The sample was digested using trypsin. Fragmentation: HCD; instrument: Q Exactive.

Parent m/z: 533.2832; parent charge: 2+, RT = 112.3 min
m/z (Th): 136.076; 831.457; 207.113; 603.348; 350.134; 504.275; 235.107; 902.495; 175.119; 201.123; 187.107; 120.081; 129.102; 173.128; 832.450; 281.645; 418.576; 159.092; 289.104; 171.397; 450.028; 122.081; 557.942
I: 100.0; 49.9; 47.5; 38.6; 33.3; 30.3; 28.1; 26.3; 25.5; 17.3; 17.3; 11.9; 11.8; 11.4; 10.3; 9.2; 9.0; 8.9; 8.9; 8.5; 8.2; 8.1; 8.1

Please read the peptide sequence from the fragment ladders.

From precursor m/z 533.2832 and charge 2+, the neutral mass comes to 1064.552 Da.

Here is the y series, read from the C-terminus and starting from water plus a proton (19.018):
y1 175.119: +156.101 = R
y(n) 504.275: +329.156 = a gap, left open
y(n) 603.348: +99.073 = V
y(n) 831.457: +228.109 = a gap consistent with D + L/I, or E + V, or M + P
y(n) 902.495: +71.038 = A
Last y -> MH+ (whole peptide): 163.06 = Y

b series | from N-terminus | start H+ (1.007):
b2 235.107: +234.100 = a gap consistent with A + Y, or F + S, or H + P
b3 350.134: +115.027 = D

The complement of y 603.348 lies 113.08 from b 350.134: L/I

Result: YADLV[329.156]R, incomplete where a mass is shown. I and L are not distinguished.

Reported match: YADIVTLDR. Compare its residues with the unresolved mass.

329.156 = TLD (calculated 329.159)
The peptide's calculated mass is 1064.550 Da.

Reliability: almost certain
Fragment ions: 136.076 Imm-Y; 831.457 y7; 207.113 a2; 603.348 y5; 350.134 b3; 504.275 y4; 235.107 b2; 902.495 y8; 175.119 y1; 201.123 int(VT); 173.128 int(VT-CO)